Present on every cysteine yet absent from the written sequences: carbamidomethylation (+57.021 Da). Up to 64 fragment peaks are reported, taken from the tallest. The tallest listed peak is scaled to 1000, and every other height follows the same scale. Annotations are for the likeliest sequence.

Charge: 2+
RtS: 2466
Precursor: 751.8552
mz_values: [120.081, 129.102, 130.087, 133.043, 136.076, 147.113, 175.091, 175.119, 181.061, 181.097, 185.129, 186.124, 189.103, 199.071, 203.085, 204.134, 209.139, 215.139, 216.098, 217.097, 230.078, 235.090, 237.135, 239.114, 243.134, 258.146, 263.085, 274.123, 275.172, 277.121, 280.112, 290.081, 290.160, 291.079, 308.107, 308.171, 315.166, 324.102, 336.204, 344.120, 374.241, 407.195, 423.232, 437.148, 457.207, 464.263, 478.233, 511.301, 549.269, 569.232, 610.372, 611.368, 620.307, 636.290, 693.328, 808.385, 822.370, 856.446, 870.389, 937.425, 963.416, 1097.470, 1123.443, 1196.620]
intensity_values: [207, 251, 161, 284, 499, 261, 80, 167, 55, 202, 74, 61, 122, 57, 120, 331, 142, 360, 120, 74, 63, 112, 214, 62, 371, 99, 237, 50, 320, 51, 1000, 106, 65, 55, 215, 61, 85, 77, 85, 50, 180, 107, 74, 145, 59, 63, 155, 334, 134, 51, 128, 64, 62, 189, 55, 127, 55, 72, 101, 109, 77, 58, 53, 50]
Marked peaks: 120.081 (immonium F), 129.102 (y(1)-H2O), 130.087 (y(1)-NH3), 133.043 (a(1)), 147.113 (y(1)), 186.124 (y(2)-H2O), 204.134 (y(2)), 258.146 (y(3)-NH3), 275.172 (y(3)), 280.112 (a(2)), 308.107 (b(2)), 308.171 (int(HVA)), 336.204 (int(VHV)), 344.120 (int(NDN)), 374.241 (y(4)), 437.148 (b(3)), 457.207 (int(NDNI)), 464.263 (int(NIVH)), 511.301 (y(5)), 610.372 (y(6))
Top hit: CFENDNIVHVAGK 99%
Formula: C64H99N19O21S
Calculated mass: 1501.6984 Da
Error: -1.7 ppm
Share of listed intensity explained: 45%
Bonds covered: 8 of 12
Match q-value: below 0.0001
Source protein: Ribosome-binding ATPase YchF (engD, B4EVR0)
Position in protein: 106-118
Order not shown by the fragments: C1-F2, N4-I7
Probable co-eluting peptide: IEYCESTAAAMEK (2+), giving 243.134 (b(2)), 407.195 (y(3)), 478.233 (y(4)), 549.269 (y(5)), 620.307 (y(6)), 808.385 (y(8)), 937.425 (y(9))

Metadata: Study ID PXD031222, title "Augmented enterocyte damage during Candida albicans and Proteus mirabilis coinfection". Species in the dataset: Candida albicans and Proteus mirabilis HI4320. Proteins were subjected to digestion with trypsin. Spectra from Q Exactive HF.